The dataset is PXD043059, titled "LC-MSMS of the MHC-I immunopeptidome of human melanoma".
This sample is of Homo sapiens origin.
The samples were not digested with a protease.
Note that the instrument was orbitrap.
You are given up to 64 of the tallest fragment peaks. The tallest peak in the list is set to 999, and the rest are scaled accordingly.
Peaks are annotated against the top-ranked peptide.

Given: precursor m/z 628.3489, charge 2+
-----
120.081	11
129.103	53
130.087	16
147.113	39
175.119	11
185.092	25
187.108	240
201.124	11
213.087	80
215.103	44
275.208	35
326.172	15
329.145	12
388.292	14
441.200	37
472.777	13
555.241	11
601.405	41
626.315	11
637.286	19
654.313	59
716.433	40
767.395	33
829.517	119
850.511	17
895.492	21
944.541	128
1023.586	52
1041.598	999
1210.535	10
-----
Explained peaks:
mz,ion
129.103,y1-H2O
130.087,y1-NH3
147.113,y1
185.092,internal-PD-CO
187.108,a2
213.087,internal-PD
215.103,b2
275.208,y2
326.172,internal-PDL
329.145,internal-DNV
388.292,y3
441.200,internal-PDLD
472.777,y8^2
555.241,internal-PDLDN
601.405,y5
637.286,b6-H2O
654.313,internal-PDLDNV
716.433,y6
829.517,y7
944.541,y8
1023.586,y9-H2O
1041.598,y9
Peptide call: DVPDLDNVIKK
Confidence in the match: 99%
Chemical formula: C55H94N14O19; Calculated monoisotopic mass: 1254.6820 Da; Precursor error: +1.0 ppm; Share of listed intensity explained: 94%; Bond coverage: 8 of 10; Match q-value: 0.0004; Protein's organism: Homo sapiens; Neutral mass: 1254.683 Da; Residues the ladder does not order: D1-V2, N7-V8